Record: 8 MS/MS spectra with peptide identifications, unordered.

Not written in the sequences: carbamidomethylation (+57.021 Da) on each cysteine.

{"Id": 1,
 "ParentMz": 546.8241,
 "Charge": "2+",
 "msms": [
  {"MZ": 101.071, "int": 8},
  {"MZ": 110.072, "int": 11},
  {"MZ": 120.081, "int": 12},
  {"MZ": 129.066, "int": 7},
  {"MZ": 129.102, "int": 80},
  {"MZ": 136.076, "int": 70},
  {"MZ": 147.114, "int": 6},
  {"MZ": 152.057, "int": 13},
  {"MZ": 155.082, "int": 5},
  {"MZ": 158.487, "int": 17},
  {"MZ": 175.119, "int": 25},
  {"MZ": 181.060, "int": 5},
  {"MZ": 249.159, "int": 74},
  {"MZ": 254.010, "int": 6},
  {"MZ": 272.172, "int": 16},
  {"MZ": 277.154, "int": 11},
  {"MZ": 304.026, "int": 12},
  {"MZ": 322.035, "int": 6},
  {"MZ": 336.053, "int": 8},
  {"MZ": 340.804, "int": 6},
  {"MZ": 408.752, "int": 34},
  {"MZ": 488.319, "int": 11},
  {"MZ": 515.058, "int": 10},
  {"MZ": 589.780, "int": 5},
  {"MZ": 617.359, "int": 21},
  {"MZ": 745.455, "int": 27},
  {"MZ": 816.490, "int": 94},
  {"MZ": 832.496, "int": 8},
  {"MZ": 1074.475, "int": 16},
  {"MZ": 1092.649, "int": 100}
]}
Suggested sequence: YIAKEILSR
Est. probability: 99%
Alternative assignments: none in contention
What each peak is: imm(Y) (136.08), y1 (175.12), a2 (249.16), b2 (277.15), y7²⁺ (408.75), y4 (488.32), y5 (617.36), y6 (745.46), y7 (816.49)

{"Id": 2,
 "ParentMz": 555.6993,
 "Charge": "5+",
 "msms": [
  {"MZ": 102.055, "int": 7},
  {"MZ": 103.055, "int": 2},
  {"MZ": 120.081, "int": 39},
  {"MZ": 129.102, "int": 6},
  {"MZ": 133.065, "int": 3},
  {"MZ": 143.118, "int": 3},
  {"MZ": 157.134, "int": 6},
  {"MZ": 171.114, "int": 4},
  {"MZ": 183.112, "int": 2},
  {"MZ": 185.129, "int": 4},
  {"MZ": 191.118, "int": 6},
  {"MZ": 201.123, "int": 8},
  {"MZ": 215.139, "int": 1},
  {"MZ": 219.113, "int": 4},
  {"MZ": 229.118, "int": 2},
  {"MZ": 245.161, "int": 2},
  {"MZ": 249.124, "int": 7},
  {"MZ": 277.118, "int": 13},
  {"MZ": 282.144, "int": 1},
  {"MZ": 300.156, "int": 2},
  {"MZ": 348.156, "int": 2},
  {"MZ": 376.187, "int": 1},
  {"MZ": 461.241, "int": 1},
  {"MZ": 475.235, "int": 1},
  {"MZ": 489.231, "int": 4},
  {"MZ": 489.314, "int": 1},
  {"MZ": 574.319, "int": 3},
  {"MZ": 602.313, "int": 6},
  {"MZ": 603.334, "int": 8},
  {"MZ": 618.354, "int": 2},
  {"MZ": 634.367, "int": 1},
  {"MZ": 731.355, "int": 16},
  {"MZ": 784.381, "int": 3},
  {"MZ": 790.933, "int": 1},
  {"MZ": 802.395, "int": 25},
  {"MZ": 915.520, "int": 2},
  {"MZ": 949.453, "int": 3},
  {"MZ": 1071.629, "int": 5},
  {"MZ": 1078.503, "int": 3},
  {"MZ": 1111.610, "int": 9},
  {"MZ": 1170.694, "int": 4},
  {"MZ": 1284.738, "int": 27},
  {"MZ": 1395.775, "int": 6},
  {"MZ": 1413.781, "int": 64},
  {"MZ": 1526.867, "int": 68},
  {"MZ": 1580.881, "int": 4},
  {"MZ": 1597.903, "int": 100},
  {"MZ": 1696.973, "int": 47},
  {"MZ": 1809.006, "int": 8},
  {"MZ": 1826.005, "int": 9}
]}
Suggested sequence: SGKSELEAFEVALENVRPTVEVKSR
Est. probability: 99%
Alternative assignments: none in contention
What each peak is: imm(E) (102.06), imm(F) (120.08), VA-CO internal (143.12), AL-CO internal (157.13), VA internal (171.11), TV-H2O internal (183.11), AL internal (185.13), AF-CO internal (191.12), TV internal (201.12), AF internal (219.11), EV internal (229.12), y4²⁺ (245.16), FE-CO internal (249.12), FE internal (277.12), EVA-H2O internal (282.14), EVA internal (300.16), EAF internal (348.16), FEV internal (376.19), LEAF internal (461.24), b9²⁺ (475.24), b5 (489.23), y4 (489.31), a6 (574.32), b6 (602.31), y5 (618.35), b7 (731.36), b8-H2O (784.38), b8 (802.40), y8 (915.52), y9 (1071.63), b10 (1078.50), y10 (1170.69), y11 (1284.74), y12-H2O (1395.78), y12 (1413.78), y13 (1526.87), y14-NH3 (1580.88), y14 (1597.90), y15 (1696.97), y16 (1826.01)

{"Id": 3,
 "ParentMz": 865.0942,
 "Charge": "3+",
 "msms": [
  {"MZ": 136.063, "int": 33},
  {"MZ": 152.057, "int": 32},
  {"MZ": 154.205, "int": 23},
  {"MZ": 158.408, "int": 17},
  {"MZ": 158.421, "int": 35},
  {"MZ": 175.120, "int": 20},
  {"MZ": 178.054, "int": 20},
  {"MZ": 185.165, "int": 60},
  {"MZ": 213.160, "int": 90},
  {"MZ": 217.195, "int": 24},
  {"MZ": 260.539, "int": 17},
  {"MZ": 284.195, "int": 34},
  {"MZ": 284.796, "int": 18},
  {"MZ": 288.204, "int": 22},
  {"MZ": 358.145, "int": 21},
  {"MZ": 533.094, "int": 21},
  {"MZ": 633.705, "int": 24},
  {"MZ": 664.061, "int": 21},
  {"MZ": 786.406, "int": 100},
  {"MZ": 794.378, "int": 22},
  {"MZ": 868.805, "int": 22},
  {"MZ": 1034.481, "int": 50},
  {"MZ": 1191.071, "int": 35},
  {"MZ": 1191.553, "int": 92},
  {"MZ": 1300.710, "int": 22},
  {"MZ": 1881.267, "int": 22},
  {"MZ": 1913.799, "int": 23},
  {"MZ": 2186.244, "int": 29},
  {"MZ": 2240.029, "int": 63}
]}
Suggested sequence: VIAAGNGCTDDLQLEHLPANTDIR
Est. probability: 90%
Alternative assignments: none in contention
What each peak is: y1 (175.12), a2 (185.17), b2 (213.16), b3 (284.20), y2 (288.20), y7 (786.41), y22³⁺ (794.38), y18²⁺ (1034.48), y22²⁺ (1191.07)

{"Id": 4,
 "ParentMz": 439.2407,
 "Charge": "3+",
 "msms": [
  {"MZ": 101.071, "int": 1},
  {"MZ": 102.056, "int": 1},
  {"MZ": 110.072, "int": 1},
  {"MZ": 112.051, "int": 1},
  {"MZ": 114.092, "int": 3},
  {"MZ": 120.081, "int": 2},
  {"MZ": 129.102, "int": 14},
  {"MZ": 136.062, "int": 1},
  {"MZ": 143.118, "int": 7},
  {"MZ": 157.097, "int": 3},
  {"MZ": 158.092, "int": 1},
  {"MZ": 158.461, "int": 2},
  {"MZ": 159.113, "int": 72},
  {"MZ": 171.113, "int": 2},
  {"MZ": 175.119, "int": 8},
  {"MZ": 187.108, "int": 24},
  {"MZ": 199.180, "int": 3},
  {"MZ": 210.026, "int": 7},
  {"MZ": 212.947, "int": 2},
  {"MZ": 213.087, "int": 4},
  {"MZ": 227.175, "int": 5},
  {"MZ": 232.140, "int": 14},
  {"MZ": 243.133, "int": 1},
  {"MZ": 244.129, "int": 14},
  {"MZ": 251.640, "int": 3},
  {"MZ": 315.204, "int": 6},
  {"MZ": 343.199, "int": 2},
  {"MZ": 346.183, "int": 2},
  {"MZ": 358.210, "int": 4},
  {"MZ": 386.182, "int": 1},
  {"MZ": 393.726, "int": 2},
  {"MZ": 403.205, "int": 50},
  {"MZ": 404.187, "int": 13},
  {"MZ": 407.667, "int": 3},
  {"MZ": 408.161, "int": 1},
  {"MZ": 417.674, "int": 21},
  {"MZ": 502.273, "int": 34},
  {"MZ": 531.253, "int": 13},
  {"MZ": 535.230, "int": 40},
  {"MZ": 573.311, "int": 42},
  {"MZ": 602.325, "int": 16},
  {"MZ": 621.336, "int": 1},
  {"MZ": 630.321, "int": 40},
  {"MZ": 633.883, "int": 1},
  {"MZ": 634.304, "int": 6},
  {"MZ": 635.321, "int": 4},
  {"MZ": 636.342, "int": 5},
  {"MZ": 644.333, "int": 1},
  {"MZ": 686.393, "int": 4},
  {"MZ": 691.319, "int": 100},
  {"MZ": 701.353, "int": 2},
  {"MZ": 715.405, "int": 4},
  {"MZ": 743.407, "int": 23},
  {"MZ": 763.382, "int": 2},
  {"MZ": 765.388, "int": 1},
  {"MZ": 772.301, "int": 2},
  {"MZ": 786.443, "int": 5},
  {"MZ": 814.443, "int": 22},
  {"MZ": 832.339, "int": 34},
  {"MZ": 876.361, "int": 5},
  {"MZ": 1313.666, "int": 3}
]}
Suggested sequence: STRGEVLAVGNGR
Est. probability: 99%
Alternative assignments: none in contention
What each peak is: imm(E) (102.06), y1-NH3 (158.09), y1 (175.12), y2 (232.14), y5²⁺ (251.64), y3 (346.18), y4-NH3 (386.18), y4 (403.21), y5 (502.27), b5 (531.25), y6 (573.31), a6 (602.33), b6 (630.32), y7 (686.39), a7 (715.41), b7 (743.41), a8 (786.44), b8 (814.44)

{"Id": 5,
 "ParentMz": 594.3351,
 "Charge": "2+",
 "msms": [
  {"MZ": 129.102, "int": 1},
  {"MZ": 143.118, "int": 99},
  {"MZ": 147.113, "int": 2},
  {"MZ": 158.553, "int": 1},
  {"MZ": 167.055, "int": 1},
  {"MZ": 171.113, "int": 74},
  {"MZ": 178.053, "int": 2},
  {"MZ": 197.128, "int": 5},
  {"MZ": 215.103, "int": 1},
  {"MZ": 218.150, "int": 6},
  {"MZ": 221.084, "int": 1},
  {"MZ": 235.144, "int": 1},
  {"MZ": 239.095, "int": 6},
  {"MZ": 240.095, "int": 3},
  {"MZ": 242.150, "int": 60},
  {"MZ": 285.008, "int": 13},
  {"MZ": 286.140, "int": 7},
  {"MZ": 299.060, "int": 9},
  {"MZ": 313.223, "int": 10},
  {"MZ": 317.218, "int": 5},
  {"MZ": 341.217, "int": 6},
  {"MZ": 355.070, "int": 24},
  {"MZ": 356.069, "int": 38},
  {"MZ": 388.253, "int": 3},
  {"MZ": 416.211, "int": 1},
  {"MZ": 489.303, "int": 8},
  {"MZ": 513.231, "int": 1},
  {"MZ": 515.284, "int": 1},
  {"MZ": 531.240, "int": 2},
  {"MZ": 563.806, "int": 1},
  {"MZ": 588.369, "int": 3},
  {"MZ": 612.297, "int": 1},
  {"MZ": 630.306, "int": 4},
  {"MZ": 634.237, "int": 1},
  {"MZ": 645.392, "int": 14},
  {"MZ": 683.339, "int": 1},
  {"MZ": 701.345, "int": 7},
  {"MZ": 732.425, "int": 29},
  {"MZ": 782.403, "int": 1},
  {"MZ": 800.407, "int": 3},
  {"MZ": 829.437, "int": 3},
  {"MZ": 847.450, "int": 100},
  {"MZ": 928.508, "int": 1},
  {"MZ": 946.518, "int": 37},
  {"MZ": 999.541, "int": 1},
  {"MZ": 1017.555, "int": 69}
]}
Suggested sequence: AVAVDSGVTAVAK
Est. probability: 99%
Alternative assignments: none in contention
What each peak is: y1-H2O (129.10), a2 (143.12), y1 (147.11), b2 (171.11), VD internal (215.10), y2 (218.15), b3 (242.15), AVD internal (286.14), a4 (313.22), y3 (317.22), b4 (341.22), y4 (388.25), y5 (489.30), y6 (588.37), y7 (645.39), y8 (732.43), b9-H2O (782.40), b9 (800.41), y9-H2O (829.44), y9 (847.45), y10-H2O (928.51), y10 (946.52), y11-H2O (999.54), y11 (1017.56)

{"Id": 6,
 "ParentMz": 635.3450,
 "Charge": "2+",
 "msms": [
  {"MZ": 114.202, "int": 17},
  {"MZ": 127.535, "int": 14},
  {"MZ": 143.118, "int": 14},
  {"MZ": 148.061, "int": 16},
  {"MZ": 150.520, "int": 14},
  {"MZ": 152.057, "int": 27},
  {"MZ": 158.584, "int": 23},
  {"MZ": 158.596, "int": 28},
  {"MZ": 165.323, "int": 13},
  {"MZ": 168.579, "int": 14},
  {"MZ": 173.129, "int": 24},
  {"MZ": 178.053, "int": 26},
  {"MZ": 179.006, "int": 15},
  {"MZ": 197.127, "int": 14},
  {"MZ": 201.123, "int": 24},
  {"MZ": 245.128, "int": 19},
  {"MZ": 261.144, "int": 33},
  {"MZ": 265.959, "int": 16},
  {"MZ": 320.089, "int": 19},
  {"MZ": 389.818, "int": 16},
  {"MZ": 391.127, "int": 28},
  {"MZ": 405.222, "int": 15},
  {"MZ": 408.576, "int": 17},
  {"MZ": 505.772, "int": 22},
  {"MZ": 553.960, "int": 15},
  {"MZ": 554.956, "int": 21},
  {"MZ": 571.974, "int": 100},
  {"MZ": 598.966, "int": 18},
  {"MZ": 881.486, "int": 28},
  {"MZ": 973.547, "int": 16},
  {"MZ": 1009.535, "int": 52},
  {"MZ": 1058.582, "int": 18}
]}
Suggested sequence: VTPRGELQQLE
Est. probability: 90%
Alternative assignments: none in contention
What each peak is: y1 (148.06), a2 (173.13), b2 (201.12), y2 (261.14), b8 (881.49), b9 (1009.54)

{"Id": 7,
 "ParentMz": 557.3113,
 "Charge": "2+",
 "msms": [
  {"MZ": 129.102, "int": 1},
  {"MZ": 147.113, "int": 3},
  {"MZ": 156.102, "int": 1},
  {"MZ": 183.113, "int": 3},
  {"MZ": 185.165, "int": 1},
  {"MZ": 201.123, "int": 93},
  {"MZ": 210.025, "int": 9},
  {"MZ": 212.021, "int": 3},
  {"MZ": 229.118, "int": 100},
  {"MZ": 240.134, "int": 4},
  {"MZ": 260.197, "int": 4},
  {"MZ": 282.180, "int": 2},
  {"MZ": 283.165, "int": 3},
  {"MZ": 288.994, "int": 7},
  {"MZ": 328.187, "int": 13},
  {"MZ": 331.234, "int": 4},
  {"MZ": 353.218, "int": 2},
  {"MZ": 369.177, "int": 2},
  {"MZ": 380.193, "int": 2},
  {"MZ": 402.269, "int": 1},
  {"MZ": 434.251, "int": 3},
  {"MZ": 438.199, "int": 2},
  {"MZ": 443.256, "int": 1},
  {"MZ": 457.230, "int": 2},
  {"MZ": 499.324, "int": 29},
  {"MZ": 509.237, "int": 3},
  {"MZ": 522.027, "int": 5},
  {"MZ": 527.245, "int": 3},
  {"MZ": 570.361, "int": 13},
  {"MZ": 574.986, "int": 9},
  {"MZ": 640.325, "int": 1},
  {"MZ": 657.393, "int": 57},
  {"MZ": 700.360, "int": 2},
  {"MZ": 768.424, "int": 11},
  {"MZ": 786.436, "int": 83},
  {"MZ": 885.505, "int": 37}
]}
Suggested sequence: DLVESAPAALK
Est. probability: 99%
Alternative assignments: none in contention
What each peak is: y1-H2O (129.10), y1 (147.11), a2 (201.12), b2 (229.12), APA internal (240.13), y2 (260.20), b3 (328.19), y3 (331.23), PAAL internal (353.22), y4 (402.27), y9-H2O²⁺ (434.25), y9²⁺ (443.26), b4 (457.23), y5 (499.32), y6 (570.36), y7 (657.39), y8-H2O (768.42), y8 (786.44), y9 (885.51)

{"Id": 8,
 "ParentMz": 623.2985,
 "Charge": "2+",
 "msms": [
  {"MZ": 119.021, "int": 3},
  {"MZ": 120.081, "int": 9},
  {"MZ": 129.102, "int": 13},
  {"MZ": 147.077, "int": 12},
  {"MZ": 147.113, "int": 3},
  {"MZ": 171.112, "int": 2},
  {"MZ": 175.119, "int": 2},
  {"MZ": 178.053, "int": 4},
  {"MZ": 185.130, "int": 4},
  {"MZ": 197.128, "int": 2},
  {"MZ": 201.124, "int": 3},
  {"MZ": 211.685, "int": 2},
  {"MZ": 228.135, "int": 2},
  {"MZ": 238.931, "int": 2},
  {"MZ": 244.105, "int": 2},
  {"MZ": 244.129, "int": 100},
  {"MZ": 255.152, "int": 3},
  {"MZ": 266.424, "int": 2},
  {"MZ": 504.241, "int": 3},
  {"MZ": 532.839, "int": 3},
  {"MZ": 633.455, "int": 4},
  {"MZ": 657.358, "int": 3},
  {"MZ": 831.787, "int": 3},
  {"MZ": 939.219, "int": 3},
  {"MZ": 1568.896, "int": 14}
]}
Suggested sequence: LNGGDWVPYPQ
Est. probability: 90%
Alternative assignments: none in contention
What each peak is: y1 (147.08), VP internal (197.13), b2 (228.14), y2 (244.13), y4 (504.24)

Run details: Organism of origin: Escherichia coli. The study asks which proteins localize E. coli mRNAs to the cell poles. Polar transcripts tagged with MS2 binding sites, or an untagged binding-site control, were expressed in a minicell-producing strain. Proteins bound to MS2-GFP were pulled down from purified minicells with anti-GFP and identified by LC-MS/MS. The sample was digested using trypsin. The spectra were recorded on Q Exactive Plus. Fragment peaks have been charge-reduced to 1+ wherever their charge could be determined.